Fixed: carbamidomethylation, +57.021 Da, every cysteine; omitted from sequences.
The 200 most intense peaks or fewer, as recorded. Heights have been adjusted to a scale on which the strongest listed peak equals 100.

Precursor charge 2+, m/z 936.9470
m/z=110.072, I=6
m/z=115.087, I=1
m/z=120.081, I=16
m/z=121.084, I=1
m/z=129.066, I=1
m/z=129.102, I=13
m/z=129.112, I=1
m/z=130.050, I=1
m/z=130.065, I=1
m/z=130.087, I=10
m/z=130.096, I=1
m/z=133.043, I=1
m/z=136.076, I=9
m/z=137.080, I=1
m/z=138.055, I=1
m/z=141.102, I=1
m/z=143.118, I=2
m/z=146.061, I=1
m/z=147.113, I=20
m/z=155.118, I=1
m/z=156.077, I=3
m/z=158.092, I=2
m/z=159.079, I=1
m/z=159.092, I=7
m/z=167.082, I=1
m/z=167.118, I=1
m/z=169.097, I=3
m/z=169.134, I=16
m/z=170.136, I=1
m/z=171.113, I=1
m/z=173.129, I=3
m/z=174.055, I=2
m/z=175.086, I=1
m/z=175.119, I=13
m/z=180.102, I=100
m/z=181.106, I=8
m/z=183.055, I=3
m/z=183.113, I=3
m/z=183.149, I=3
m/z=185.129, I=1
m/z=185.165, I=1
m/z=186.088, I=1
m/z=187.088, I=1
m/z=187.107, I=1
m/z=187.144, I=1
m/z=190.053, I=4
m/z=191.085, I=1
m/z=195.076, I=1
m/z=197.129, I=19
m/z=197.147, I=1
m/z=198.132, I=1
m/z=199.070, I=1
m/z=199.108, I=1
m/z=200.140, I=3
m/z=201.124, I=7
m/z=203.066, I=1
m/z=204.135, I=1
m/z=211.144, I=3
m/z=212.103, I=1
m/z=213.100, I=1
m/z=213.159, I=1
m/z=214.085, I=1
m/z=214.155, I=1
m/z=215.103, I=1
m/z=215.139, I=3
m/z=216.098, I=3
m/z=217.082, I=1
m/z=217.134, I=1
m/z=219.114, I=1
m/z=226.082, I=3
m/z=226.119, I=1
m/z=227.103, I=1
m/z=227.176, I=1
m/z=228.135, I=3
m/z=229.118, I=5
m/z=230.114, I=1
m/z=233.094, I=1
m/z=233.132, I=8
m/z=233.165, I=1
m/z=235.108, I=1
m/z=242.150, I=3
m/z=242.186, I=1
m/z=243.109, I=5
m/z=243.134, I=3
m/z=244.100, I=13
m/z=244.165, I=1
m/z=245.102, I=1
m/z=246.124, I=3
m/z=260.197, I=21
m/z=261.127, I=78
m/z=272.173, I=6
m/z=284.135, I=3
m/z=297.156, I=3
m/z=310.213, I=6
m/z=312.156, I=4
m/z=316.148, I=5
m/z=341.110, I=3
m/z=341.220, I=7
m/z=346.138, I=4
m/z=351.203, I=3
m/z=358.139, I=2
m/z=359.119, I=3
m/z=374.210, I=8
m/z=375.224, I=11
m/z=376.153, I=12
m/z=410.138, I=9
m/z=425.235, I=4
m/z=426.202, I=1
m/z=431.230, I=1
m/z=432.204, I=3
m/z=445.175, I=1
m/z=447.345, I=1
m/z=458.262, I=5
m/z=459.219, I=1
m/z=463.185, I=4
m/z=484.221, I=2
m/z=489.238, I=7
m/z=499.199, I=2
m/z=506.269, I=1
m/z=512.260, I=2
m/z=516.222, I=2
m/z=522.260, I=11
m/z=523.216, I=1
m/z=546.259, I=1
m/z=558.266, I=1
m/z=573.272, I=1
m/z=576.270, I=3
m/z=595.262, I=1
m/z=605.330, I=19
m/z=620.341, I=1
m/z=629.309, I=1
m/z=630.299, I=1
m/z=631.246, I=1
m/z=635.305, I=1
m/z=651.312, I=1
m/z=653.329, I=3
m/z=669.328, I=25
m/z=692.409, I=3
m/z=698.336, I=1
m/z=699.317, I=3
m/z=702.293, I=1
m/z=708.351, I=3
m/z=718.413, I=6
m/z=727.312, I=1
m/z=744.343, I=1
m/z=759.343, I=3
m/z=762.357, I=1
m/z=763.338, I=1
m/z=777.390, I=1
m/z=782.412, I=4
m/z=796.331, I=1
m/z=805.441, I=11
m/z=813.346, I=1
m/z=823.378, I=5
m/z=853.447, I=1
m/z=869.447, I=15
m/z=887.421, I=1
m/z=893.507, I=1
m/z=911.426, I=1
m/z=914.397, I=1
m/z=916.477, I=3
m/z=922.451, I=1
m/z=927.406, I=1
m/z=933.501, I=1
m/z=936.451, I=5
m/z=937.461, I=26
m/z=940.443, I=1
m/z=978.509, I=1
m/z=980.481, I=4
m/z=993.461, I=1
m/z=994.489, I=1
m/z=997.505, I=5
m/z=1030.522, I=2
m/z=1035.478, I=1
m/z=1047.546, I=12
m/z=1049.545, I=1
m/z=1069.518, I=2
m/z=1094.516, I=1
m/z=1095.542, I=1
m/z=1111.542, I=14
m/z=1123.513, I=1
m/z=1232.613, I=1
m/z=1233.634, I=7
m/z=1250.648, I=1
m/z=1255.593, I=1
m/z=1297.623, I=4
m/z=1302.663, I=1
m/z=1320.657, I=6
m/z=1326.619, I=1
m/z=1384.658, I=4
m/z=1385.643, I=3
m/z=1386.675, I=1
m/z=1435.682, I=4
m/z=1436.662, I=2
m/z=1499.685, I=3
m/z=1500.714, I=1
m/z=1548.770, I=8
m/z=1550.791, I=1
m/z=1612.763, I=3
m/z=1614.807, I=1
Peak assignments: 147.113 is y1 +K | 260.197 is y2 +I | 375.224 is y3 +D | 522.260 is y4 +M(ox) | 669.328 is y5 +F | 782.412 is y6 +I | 869.447 is y7 +S | 997.505 is y8 +Q | 1111.542 is y9 +N | 1297.623 is y10 +W | 1384.658 is y11 +S | 1499.685 is y12 +D | 1612.763 is y13 +L | 261.127 is b2 +LM(ox) | 374.210 is b3 +L | 489.238 is b4 +D | 576.270 is b5 +S | 129.102 is y1-H2O | 130.087 is y1-NH3 | 242.186 is y2-H2O | 458.262 is y4-CH4SO | 605.330 is y5-CH4SO | 651.312 is y5-H2O | 718.413 is y6-CH4SO | 805.441 is y7-CH4SO | 933.501 is y8-CH4SO | 980.481 is y8-NH3 | 1047.546 is y9-CH4SO | 1094.516 is y9-NH3 | 1233.634 is y10-CH4SO | 1320.657 is y11-CH4SO | 1435.682 is y12-CH4SO | 1548.770 is y13-CH4SO | 197.129 is b2-CH4SO | 310.213 is b3-CH4SO | 744.343 is b6-H2O | 233.132 is a2 | 316.148 is internal LDS | 376.153 is internal M(ox)LD | 410.138 is internal FM(ox)D | 463.185 is internal M(ox)LDS | 516.222 is internal SWNQ | 120.081 is immonium F | 159.092 is immonium W | 121.084 is immonium F 13C | 198.132 is b2-CH4SO 13C
Rank 1: LM(ox)LDSWNQSIFM(ox)DIK
Certainty: 99%
PTMs: oxidation on M2 and oxidation on M12
Bond coverage: 13 of 14
Neutral mass: 1871.879 Da
Stretches of unproven order: L1-M2

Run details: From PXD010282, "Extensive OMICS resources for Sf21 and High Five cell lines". Organisms in this study: Spodoptera frugiperda and Trichoplusia ni. The digestion used trypsin. Note that fragments of known charge are reported as if singly charged.